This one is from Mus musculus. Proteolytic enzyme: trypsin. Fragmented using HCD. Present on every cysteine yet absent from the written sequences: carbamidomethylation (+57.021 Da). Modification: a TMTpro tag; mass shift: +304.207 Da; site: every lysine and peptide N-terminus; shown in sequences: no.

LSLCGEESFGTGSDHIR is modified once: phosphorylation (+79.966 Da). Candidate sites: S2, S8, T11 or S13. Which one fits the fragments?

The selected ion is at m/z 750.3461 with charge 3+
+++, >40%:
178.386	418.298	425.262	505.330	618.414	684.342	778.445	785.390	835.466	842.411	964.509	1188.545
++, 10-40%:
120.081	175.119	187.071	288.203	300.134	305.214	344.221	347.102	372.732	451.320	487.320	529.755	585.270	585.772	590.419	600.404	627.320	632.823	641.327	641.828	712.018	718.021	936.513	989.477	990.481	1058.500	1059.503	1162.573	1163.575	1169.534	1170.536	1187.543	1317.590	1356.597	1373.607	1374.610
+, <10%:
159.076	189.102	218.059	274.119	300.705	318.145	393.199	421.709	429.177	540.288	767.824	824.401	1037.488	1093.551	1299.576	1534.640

Result: site S8, LSLCGEES[+79.9663]FGTGSDHIR. Ion(s) y7 at 785.390, y8 at 842.411 and y9 at 989.477: match for S8, no match for T11. A modification at S8 accounts for y6 at 684.342, y7 at 785.390 and y8 at 842.411, whereas one at S13 does not. The observation of b2 at 505.330, b3 at 618.414 and b4 at 778.445 is consistent with S8 and inconsistent with S2.

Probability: 99%
Peak labels: 120.081 [imm F] | 159.076 [GT internal] | 175.119 [y1] | 187.071 [GE internal] | 218.059 [CG internal] | 274.119 [LC internal] | 288.203 [y2] | 305.214 [whole tag] | 347.102 [CGE internal] | 393.199 [y7++] | 418.298 [b1] | 421.709 [y8++] | 425.262 [y3] | 487.320 [b2-H2O] | 505.330 [b2] | 529.755 [y10-H3PO4++] | 540.288 [y4] | 590.419 [a3] | 600.404 [b3-H2O] | 618.414 [b3] | 627.320 [y5] | 684.342 [y6] | 778.445 [b4] | 785.390 [y7] | 824.401 [y8-H2O] | 835.466 [b5] | 842.411 [y8] | 936.513 [a6] | 964.509 [b6] | 989.477 [y9] | 1058.500 [y10-H3PO4] | 1059.503 [y10-H3PO4 isotope] | 1093.551 [b7] | 1162.573 [b8-H3PO4] | 1163.575 [b8-H3PO4 isotope] | 1187.543 [y11-H3PO4] | 1188.545 [y11-H3PO4 isotope] | 1373.607 [y13-H3PO4]